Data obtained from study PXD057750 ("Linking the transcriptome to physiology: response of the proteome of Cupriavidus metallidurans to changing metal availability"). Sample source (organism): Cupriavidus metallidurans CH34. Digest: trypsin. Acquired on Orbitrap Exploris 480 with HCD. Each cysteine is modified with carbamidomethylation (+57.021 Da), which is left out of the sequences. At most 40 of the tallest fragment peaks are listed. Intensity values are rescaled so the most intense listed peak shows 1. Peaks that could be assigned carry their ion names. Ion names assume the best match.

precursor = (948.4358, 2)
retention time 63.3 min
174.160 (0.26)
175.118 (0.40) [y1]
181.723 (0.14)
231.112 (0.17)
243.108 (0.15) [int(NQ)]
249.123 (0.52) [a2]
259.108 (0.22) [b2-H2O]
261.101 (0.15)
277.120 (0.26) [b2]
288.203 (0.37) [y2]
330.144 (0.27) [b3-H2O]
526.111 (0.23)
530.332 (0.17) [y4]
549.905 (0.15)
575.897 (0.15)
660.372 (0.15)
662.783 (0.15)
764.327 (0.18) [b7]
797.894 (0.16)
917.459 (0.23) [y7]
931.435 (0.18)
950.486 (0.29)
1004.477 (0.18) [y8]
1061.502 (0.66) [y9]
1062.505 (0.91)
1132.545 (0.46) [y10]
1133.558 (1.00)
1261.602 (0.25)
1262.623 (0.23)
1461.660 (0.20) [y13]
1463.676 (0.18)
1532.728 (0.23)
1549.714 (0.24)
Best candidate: EFASSNQAGSEEELEIR
Est. probability: 99%
Modifications: none | Chemical formula: C78H122N22O33 | Theoretical neutral mass: 1894.8545 Da | Matched intensity: 45% | Taxon: Cupriavidus metallidurans | Precursor neutral mass: 1894.857 Da